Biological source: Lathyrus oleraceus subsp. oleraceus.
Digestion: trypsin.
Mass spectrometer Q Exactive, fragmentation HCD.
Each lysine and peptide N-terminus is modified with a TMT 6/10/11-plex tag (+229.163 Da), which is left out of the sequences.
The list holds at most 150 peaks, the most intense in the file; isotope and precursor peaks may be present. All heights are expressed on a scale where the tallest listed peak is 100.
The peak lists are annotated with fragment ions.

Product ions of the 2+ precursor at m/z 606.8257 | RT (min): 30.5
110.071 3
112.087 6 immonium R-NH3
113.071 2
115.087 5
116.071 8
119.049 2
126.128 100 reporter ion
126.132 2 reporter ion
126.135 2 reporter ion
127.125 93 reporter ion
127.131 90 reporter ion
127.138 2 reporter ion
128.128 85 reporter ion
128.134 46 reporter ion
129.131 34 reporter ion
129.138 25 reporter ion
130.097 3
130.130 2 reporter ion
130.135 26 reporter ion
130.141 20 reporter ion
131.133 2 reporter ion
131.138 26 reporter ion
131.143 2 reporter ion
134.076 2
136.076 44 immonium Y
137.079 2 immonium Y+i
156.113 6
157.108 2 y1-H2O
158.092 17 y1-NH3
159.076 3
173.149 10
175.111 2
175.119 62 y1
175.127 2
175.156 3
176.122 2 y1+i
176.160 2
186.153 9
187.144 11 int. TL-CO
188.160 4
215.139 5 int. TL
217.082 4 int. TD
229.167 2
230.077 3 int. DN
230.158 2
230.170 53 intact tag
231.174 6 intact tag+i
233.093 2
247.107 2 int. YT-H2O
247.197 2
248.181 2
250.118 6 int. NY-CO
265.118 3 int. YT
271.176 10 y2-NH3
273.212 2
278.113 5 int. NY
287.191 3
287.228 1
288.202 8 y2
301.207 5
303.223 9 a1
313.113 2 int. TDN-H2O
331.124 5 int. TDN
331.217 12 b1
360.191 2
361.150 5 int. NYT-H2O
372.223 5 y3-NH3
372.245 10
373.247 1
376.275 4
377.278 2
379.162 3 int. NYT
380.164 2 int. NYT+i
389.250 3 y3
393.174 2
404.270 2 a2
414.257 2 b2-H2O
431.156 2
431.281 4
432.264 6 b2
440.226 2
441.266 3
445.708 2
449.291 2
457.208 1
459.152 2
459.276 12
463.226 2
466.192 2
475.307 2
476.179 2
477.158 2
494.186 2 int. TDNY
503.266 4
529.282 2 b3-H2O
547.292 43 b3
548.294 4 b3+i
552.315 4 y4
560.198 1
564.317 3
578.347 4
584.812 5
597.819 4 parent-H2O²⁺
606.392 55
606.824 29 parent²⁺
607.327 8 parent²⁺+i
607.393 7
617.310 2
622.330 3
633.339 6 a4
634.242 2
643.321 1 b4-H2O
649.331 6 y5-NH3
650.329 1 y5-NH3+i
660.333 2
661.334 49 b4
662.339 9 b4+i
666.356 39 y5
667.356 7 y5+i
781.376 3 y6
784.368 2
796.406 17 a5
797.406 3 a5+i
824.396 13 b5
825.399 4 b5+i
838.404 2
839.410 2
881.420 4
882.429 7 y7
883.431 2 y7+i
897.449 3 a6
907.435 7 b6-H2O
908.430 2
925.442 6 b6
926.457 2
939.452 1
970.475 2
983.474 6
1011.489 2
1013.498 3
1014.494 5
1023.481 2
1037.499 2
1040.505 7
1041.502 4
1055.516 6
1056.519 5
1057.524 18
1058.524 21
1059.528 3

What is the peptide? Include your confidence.
TTDNYTLR
Estimated confidence: 99%

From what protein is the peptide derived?
Small ribosomal subunit protein eS1 (KIW84_046421, A0A9D5AY71, Pisum sativum), residues 166 to 173.

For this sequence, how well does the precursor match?
The m/z should be 606.8247 in theory, so the error is +1.6 ppm.

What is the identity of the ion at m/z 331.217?
Peak at m/z 331.217, assigned b1: the first residue (T), charge 1+.

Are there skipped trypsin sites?
It has none.